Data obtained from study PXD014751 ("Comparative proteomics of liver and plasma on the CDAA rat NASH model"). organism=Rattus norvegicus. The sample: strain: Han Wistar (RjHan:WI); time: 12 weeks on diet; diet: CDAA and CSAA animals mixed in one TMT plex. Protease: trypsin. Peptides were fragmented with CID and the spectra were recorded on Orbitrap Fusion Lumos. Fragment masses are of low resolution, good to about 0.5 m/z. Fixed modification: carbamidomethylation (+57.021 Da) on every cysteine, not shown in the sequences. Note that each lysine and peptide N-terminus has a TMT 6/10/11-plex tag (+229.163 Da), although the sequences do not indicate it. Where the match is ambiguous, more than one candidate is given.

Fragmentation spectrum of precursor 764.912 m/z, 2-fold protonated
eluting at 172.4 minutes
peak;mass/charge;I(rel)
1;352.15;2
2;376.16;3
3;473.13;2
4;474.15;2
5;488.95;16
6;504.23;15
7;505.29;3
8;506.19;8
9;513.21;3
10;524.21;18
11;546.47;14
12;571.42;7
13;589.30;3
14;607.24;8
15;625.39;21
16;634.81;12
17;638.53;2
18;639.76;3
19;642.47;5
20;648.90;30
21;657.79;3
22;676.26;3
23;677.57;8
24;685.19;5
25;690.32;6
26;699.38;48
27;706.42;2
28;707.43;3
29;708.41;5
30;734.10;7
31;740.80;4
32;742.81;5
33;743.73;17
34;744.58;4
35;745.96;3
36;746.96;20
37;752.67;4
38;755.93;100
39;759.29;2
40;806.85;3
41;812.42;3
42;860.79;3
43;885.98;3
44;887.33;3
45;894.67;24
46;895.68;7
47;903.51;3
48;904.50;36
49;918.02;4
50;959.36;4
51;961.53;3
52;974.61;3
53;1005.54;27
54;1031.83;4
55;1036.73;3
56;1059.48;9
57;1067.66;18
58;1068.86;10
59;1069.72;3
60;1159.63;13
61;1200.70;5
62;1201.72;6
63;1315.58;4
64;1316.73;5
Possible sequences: {"VLAEFDTPGHTL": 0.99}
Matched intensity: 51%; Protein match: Beta-hexosaminidase subunit alpha (Hexa, Q641X3); Position in protein: 253-264; Taxon: Rattus norvegicus; Precursor neutral mass: 1527.809 Da
Peak annotations:
| m/z | ion |
|---|---|
| 755.93 | precursor-H2O++ |
| 699.38 | b11++ |
| 904.50 | b6 |
| 648.90 | b10++ |
| 1005.54 | b7 |
| 625.39 | y6 |
| 524.21 | y5 |
| 1159.63 | b9 |
| 506.19 | y5-H2O |
| 607.24 | y6-H2O |
| 642.47 | b4 |
| 1200.70 | y11 |
| 887.33 | y8 |
| 352.15 | y3-H2O |